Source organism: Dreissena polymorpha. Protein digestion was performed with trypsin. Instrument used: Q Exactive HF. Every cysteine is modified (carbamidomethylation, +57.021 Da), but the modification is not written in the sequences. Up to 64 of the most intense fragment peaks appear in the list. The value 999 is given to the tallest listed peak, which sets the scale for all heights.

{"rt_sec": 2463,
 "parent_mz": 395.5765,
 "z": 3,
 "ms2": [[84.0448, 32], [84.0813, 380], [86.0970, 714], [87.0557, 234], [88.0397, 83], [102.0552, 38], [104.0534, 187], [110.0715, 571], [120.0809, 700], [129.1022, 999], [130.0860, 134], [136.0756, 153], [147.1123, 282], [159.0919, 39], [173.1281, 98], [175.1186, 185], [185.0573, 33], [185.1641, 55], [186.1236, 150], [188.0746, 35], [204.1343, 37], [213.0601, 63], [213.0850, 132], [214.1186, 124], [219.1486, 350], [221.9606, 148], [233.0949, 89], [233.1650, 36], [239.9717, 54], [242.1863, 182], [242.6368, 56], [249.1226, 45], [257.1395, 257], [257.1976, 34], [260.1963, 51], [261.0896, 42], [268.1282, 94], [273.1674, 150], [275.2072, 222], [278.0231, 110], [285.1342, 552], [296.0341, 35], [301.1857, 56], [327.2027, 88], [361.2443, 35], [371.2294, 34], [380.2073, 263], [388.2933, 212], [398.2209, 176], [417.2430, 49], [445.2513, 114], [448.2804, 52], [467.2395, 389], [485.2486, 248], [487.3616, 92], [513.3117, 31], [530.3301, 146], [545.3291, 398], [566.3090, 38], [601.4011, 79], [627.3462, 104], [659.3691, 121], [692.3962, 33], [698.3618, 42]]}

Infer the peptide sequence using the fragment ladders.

Converting the precursor at m/z 395.5765 (3+) to neutral mass gives 1183.708 Da.

y series, C-terminal end first, starting from the mass of water plus a proton (19.018):
y1 147.1123: +128.0945 = K
y2 275.2072: +128.0949 = K
y3 388.2933: +113.0861 = L/I
y4 487.3616: +99.0683 = V
y5 601.4011: +114.0395 = N
Interval from the last y ion to the full peptide (MH+): 583.31 = unidentified residues

Stepping through the b ions from the N-terminus, beginning from a proton (1.007):
b2 285.1342: +284.1269 = a gap, perhaps F + H
b3 398.2209: +113.0867 = L/I
b4 485.2486: +87.0277 = S
b6 698.3618: +213.1132 = a gap, perhaps G + R, or N + V

From b 485.2486, y 601.4011 and the neutral mass: 99.07 = V

That gives [284.1269 Da]LSVNVLKK; these steps do not settle the rest. Any L could be I.

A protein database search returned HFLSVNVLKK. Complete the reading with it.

- HF: calculated 284.127, observed 284.1269
Peptide mass: 1183.708 Da (calculated).

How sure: 99%
Labelled peaks:
  129.1022 y1-H2O
  86.0970 imm L/I
  120.0809 imm F
  110.0715 imm H
  285.1342 b2
  467.2395 b4-H2O
  84.0813 imm K-NH3
  147.1123 y1
  380.2073 b3-H2O
  257.1395 a2
  485.2486 b4
  87.0557 imm N
  275.2072 y2
  388.2933 y3
  242.1863 internal LK
  398.2209 b3
  186.1236 internal VN-CO
  130.0860 y1-NH3
  214.1186 internal VN
  487.3616 y4
  327.2027 internal NVL
  601.4011 y5
  698.3618 b6
  566.3090 b5-H2O
  257.1976 y2-H2O